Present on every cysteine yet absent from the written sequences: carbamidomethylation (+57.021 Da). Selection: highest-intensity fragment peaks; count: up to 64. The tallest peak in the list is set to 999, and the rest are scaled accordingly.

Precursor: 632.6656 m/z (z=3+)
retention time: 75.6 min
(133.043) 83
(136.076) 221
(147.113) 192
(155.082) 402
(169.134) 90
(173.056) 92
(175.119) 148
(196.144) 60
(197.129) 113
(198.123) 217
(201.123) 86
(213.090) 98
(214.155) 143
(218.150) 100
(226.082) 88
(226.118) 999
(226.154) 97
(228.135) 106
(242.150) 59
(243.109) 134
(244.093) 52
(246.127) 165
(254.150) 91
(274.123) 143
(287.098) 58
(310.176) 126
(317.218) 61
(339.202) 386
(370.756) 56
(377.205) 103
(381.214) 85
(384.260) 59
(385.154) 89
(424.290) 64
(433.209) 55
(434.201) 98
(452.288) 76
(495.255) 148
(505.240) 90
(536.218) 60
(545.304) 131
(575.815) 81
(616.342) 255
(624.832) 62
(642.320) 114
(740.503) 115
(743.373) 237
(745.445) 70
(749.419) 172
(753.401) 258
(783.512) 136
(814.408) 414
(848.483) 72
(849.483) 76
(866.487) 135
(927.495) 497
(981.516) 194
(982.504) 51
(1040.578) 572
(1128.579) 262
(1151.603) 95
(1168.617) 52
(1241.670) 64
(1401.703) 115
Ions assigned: 175.119 y1 +R, 545.304 y4 +LQE, 616.342 y5 +A, 753.401 y6 +H, 377.205 y6++, 866.487 y7 +I, 981.516 y8 +D, 1128.579 y9 +F, 1241.670 y10 +I, 1401.703 y11 +C, 155.082 b2 +GP, 254.150 b3 +V, 848.483 y7-H2O, 226.154 a3, 536.218 CIFD internal, 133.043 C(cam) immonium, 849.483 y7-H2O isotope
Leading candidate: GPVQICIFDIHALQER
Confidence: 99%
Next best: none close
Formula: C84H134N24O24S | Theoretical neutral mass: 1894.9724 Da | Mass error: +1.4 ppm | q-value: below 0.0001

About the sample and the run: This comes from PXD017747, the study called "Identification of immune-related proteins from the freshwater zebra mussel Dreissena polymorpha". The analysed material came from Dreissena polymorpha. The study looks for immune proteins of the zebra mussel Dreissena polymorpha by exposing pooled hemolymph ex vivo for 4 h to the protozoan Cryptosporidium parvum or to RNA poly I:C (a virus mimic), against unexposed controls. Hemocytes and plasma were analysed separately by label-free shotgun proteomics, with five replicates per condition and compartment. Proteolysis was carried out with trypsin. Spectra were acquired on Q Exactive HF.